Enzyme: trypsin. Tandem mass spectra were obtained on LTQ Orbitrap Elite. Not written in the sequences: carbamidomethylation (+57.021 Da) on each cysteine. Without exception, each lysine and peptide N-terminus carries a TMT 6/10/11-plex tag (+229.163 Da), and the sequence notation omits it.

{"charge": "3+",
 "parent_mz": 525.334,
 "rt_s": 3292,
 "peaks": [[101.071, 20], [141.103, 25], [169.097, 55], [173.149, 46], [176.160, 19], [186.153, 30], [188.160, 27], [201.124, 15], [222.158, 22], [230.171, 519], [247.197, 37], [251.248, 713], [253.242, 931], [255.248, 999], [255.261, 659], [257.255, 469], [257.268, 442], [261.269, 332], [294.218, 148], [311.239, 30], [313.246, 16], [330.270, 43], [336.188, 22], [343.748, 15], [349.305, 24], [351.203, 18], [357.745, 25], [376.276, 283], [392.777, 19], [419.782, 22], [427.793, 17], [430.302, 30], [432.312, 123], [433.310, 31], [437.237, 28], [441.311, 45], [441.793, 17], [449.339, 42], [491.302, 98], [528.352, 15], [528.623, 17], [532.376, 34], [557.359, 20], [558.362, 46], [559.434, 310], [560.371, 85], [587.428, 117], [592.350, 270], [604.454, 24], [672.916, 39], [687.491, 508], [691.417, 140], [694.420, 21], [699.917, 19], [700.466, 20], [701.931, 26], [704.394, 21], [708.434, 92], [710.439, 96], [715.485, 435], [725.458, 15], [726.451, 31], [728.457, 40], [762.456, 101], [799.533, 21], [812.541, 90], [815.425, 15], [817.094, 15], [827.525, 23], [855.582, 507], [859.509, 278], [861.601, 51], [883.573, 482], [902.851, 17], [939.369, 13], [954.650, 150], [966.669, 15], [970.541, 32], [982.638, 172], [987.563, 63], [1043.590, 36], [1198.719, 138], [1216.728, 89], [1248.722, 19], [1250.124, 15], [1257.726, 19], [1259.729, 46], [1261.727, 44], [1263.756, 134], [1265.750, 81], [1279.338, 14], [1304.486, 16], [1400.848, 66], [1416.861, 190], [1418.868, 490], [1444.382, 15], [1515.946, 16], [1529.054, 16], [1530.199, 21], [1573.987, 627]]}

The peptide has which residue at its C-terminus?
Lysine, K.

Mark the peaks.
101.071,immonium Q
230.171,whole tag
294.218,b1^2
376.276,y1
491.302,y2
559.434,a1
587.428,b1
592.350,y3
687.491,a2
691.417,y4
715.485,b2
762.456,y5
812.541,b3
855.582,a4
859.509,y6
883.573,b4
954.650,a5
970.541,y7-17
982.638,b5
987.563,y7
1198.719,b7
1573.987,parent

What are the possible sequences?
1) KQPAVTDK (99%)

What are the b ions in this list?
b1, b2, b3, b4, b5 and b7.

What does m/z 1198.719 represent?
The ion b7 accounts for m/z 1198.719: the first 7 residues (KQPAVTD), charge 1+.

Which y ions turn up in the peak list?
y1, y2, y3, y4, y5, y6 and y7.